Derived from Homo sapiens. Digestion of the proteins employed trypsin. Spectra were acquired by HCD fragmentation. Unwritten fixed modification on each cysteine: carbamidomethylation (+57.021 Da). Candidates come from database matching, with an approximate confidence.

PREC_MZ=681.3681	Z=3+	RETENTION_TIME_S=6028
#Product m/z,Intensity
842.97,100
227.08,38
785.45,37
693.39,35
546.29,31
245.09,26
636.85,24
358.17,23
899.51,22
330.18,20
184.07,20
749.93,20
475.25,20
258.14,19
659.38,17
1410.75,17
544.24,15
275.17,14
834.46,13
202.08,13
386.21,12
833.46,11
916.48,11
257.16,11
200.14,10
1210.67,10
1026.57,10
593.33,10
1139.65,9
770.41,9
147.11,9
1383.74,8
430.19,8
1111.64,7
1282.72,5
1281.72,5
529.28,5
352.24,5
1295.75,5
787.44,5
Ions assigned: y1 at 147.11; b2-18 at 227.08; b2 at 245.09; y2-18 at 257.16; y2-17 at 258.14; y2 at 275.17; a3 at 330.18; b3 at 358.17; y3-18 at 386.21; y4 at 475.25; b5 at 544.24; y5 at 546.29; y10^2 at 593.33; y11^2 at 636.85; y6 at 659.38; y12^2 at 693.39; y13^2 at 749.93; b7 at 770.41; y14^2 at 785.45; y7 at 787.44; y15-17^2 at 834.46; y15^2 at 842.97; y16^2 at 899.51; y8 at 916.48; b12 at 1383.74
Likeliest peptide: [Carbamyl]-SNIDALLSRLEQIAAEQK
Match confidence: very strong, 99%
PTMs: carbamylation on the N-terminus; Formula: C86H148N26O31; Theoretical neutral mass: 2041.0804 Da; Bond coverage: 14 of 17; Protein match: RNA-binding protein Raly (RALY, Q9UKM9); Organism: Homo sapiens; Measured neutral mass: 2041.082 Da; Order taken from the database: S1-N2, R9-L10, A15-E16